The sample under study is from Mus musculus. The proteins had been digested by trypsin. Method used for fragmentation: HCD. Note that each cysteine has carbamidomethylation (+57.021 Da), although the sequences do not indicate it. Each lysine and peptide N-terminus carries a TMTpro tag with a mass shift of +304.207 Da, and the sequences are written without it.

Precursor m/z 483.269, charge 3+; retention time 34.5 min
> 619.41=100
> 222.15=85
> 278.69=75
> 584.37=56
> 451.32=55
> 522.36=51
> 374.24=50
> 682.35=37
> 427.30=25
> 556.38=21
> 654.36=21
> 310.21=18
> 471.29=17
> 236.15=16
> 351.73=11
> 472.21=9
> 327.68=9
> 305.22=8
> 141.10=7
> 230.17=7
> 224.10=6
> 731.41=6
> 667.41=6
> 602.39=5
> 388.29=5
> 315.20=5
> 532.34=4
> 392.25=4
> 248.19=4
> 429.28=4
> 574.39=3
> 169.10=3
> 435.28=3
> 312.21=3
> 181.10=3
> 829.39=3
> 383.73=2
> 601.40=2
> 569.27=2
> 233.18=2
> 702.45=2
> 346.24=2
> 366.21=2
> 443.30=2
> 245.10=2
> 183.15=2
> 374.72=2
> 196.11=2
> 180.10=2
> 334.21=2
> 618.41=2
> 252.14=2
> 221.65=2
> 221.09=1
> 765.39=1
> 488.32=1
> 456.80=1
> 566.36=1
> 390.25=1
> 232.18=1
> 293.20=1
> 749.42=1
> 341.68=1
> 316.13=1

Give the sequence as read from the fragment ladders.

For precursor m/z 483.269 and charge 3+: neutral mass 1446.785 Da.

y ladder, starting at 19.018 for water plus a proton, read from the C-terminus:
y1 451.32: +432.30 = K(+304.21)
y2 522.36: +71.04 = A
y3 619.41: +97.05 = P
Gap from the last y ion to MH+: 828.38 = an unresolved gap

We read the b series from the N-terminus, starting from a proton (1.007):
b1 472.21: +471.20 = S(+79.97) with the terminal +304.21
b2 569.27: +97.06 = P
b3 682.35: +113.08 = L/I
b4 829.39: +147.04 = M(+15.99)
From the final b ion to the whole peptide (MH+ minus water): 600.39 = an unresolved gap

This spectrum was matched to S(+79.97)PLM(+15.99)PAK, which has a computed mass of 1446.780 Da. The masses do not tell L from I, so that choice is not read from the ladders.

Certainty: 0.99
Assignments: 451.32 is y1 +K; 522.36 is y2 +A; 619.41 is y3 +P; 310.21 is y3(2+); 383.73 is y4(2+) +M(+15.99); 472.21 is b1 +S(+79.97); 569.27 is b2 +P; 682.35 is b3 +L; 829.39 is b4 +M(+15.99); 601.40 is y3-H2O; 602.39 is y3-NH3; 702.45 is y4-CH4SO; 749.42 is y4-NH3; 351.73 is y4-CH4SO(2+); 471.29 is b2-H3PO4; 584.37 is b3-H3PO4; 731.41 is b4-H3PO4; 765.39 is b4-CH4SO; 654.36 is a3; 141.10 is internal PA-CO; 169.10 is internal PA; 245.10 is internal M(+15.99)P; 316.13 is internal M(+15.99)PA; 305.22 is cleaved tag